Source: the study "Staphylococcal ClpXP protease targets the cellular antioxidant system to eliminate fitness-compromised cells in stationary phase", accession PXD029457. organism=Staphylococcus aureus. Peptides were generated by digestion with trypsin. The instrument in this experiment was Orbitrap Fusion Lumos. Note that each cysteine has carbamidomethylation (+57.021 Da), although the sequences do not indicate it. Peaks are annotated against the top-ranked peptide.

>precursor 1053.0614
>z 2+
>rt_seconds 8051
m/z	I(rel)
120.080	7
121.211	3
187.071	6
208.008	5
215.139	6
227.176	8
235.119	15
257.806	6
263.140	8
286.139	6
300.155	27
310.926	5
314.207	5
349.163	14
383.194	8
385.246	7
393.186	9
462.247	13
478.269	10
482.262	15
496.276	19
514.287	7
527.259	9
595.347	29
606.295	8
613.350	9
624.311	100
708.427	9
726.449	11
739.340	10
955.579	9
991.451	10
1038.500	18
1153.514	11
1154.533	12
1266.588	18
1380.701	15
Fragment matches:
  527.259 y5
  624.311 y6 +P
  739.340 y7 +D
  1038.500 y10 +GLE
  1153.514 y11 +D
  1266.588 y12 +L
  187.071 b2 +EG
  300.155 b3 +L
  514.287 b5 +LT
  613.350 b6 +V
  726.449 b7 +L
  606.295 y6-H2O
  496.276 b5-H2O
  595.347 b6-H2O
  708.427 b7-H2O
  215.139 internal LT
  227.176 internal LL
  235.119 internal PH
  286.139 internal LDG
  314.207 internal LTV
  349.163 internal PHN
  385.246 internal GLLT
  462.247 internal PHNL
Candidate: EGLLTVLILDGLEDPHNLGS
Estimated probability: 99%
Molecular formula: C93H153N23O32
Error: +1.4 ppm
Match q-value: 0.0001
Protein: Putative TrmH family tRNA/rRNA methyltransferase (rlmB, A0AAW4Y7P0)
Location: 92-111
Protein's organism: Staphylococcus aureus
Neutral mass: 2104.108 Da
Peptide ends: one end was not made by the enzyme